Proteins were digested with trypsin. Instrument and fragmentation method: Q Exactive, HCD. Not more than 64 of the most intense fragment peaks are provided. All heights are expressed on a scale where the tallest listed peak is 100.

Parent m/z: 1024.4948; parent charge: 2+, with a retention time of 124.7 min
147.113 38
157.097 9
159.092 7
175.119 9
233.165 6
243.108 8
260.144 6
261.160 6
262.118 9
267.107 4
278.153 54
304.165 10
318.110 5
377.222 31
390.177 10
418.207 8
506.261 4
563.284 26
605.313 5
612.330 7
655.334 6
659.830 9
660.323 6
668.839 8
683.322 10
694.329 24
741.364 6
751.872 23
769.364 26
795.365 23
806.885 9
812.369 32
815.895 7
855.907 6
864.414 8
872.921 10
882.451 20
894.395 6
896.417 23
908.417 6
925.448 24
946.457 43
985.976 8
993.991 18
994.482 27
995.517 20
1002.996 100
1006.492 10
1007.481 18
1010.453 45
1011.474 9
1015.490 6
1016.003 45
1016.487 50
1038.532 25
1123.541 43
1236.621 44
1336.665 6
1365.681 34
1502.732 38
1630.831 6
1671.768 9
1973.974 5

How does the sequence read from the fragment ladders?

The 2+ precursor ion, m/z 1024.4948, has neutral mass 2046.975 Da.

y ions in order from the C-terminus, measured from water plus a proton (19.018):
y1 147.113: +128.095 = K
y2 278.153: +131.040 = M
y3 377.222: +99.069 = V
y4 506.261: +129.039 = E
y5 563.284: +57.023 = G
y6 694.329: +131.045 = M
y7 795.365: +101.036 = T
y8 896.417: +101.052 = T
y9 1010.453: +114.036 = N
y10 1123.541: +113.088 = L/I
y11 1236.621: +113.080 = L/I
y12 1365.681: +129.060 = E
y13 1502.732: +137.051 = H
Beyond the last y ion, up to the whole peptide (MH+): 545.25 = an unread stretch

b series, N-terminal residue first, counted from a proton (1.007):
b 157.097: +156.090 = a gap that may be R, or G + V (this step gives no order)
b 304.165: +147.068 = F
b 418.207: +114.042 = N
b 683.322: +265.115 = a gap that may be H + Q (this step gives no order)
b 812.369: +129.047 = E
b 925.448: +113.079 = L/I
b 1038.532: +113.084 = L/I
b 1671.768: +633.236 = an unread stretch
Taking water and the last b ion from MH+ leaves 358.20 = an unread stretch

The complement of y 1502.732 lies 128.05 from b 418.207: Q

What the steps support is <gap 156.090>FNQHELLNTTMGEVMK; they leave the rest open. I and L are not distinguished.

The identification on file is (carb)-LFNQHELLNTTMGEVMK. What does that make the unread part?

(carb)-L weighs 156.090, for the gap of 156.090.
Calculated mass 2046.987 Da; observed 2046.975 Da.

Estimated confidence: 85%
Explained peaks: 278.153: y(2), 1010.453: y(9), 1016.003: prec-NH3 2+, 1236.621: y(11), 946.457: y(16) 2+, 1123.541: y(10), 147.113: y(1), 1502.732: y(13), 1365.681: y(12), 812.369: b(6), 377.222: y(3), 563.284: y(5), 1038.532: b(8), 925.448: b(7), 694.329: y(6), 795.365: y(7), 751.872: y(13) 2+, 896.417: y(8), 683.322: b(5), 872.921: y(15) 2+, 390.177: int(FNQ), 304.165: b(2), 262.118: int(FN), 157.097: b(1), 1671.768: b(14), 806.885: y(14)-H2O 2+, 864.414: y(15)-NH3 2+, 243.108: int(NQ), 668.839: b(11)-H2O 2+, 418.207: b(3), 815.895: y(14) 2+, 908.417: b(7)-NH3, 1336.665: b(11)-H2O, 1015.490: prec-H2O 2+, 260.144: y(2)-H2O, 655.334: a(5), 318.110: int(MGE), 506.261: y(4), 267.107: int(HE)